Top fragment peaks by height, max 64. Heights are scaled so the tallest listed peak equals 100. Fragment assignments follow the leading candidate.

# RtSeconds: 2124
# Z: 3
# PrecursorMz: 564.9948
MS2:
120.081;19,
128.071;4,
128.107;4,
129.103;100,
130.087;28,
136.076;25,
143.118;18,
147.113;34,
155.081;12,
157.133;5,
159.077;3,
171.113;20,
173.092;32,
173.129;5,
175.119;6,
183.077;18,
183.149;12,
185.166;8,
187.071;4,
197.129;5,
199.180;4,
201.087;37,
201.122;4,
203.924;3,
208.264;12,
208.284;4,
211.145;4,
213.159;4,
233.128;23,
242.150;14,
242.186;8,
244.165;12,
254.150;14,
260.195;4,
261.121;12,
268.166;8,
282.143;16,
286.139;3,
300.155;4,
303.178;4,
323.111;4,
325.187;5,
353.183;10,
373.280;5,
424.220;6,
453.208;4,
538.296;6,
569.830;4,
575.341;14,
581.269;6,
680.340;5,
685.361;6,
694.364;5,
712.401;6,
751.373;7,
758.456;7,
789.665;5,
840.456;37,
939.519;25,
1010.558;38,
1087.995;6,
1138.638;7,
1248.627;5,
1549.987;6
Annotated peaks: 147.113 (y1 +K); 260.195 (y2 +L); 373.280 (y3 +L); 575.341 (y5 +SD); 712.401 (y6 +H); 840.456 (y8 +GA); 939.519 (y9 +V); 1010.558 (y10 +A); 1138.638 (y11 +K); 569.830 (y11^2+); 201.087 (b2 +EA); 300.155 (b3 +V); 129.103 (y1-H2O); 130.087 (y1-NH3); 242.186 (y2-H2O); 183.077 (b2-H2O); 282.143 (b3-H2O); 353.183 (b4-H2O); 424.220 (b5-H2O); 173.092 (a2); 143.118 (internal-AV-CO); 171.113 (internal-AV); 242.150 (internal-AVA); 453.208 (internal-HSDL)
Matches: {"EAVAALKAVGAHSDLLK": 0.99}
Molecular formula: C75H129N21O23; Calculated mass: 1691.9570 Da; Mass error: +3.3 ppm; Intensity explained: 62%; Backbone bonds with an ion: 11 of 16; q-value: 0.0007; Observed mass: 1691.963 Da; Residues whose order the peaks leave open: E1-A2, A4-L6, G10-A11, S13-D14

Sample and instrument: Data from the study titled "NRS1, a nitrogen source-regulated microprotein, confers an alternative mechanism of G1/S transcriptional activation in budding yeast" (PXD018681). Source organism: Saccharomyces cerevisiae. Sample conditions: strain: S288C (BY4741); material: cells; extract: anti-MYC immunoprecipitate. Proteolytic enzyme: trypsin. Instrument used: Q Exactive HF.